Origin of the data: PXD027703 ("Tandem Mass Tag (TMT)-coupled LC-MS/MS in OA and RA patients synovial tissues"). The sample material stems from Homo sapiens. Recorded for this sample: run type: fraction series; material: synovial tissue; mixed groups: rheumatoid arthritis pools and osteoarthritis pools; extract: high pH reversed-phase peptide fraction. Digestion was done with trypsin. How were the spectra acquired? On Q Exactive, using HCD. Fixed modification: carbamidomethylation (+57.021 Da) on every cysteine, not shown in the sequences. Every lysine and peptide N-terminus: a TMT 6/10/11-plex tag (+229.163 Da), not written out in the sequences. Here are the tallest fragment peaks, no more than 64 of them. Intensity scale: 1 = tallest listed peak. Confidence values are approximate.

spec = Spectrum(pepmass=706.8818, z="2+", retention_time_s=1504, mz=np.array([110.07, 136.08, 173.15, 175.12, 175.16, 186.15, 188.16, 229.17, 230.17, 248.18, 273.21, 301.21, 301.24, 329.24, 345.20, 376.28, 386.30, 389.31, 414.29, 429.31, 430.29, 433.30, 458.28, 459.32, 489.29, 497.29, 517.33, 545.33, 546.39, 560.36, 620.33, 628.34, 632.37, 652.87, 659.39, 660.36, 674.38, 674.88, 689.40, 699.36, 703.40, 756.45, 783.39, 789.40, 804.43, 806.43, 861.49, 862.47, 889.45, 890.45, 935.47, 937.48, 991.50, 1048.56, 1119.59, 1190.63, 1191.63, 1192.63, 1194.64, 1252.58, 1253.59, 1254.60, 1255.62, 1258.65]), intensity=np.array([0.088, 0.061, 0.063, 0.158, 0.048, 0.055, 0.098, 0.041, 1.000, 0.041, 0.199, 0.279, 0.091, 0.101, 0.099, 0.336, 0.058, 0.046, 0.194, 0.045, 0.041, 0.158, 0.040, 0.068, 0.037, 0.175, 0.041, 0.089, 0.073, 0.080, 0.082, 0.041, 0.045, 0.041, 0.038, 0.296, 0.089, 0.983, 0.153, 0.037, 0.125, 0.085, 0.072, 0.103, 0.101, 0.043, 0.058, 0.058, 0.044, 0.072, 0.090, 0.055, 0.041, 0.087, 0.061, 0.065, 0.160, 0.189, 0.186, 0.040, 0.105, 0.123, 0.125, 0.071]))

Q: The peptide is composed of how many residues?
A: Number of residues: 8.

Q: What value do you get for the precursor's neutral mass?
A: Using (m/z − 1.00728) × 2, the mass is 1411.749 Da.

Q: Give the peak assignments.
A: 230.17 [intact tag], 674.88 [prec-CH4SO++], 376.28 [y1], 660.36 [b4], 301.21 [b1], 273.21 [a1], 414.29 [b2], 689.40 [y4-CH4SO], 789.40 [b5], 804.43 [y5-CH4SO], 935.47 [y6-CH4SO], 545.33 [b3], 1048.56 [y7-CH4SO], 560.36 [y3-CH4SO], 890.45 [b6], 386.30 [a2], 632.37 [a4]

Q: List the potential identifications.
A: ALMDETM[Oxidation]K (0.99)

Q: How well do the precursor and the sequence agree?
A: Calculated m/z 706.8801 implies an error of +2.4 ppm.

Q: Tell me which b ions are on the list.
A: b1, b2, b3, b4, b5 and b6.

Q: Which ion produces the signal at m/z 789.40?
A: Peak m/z 789.40 -> b5: the first 5 residues (ALMDE), charge 1+.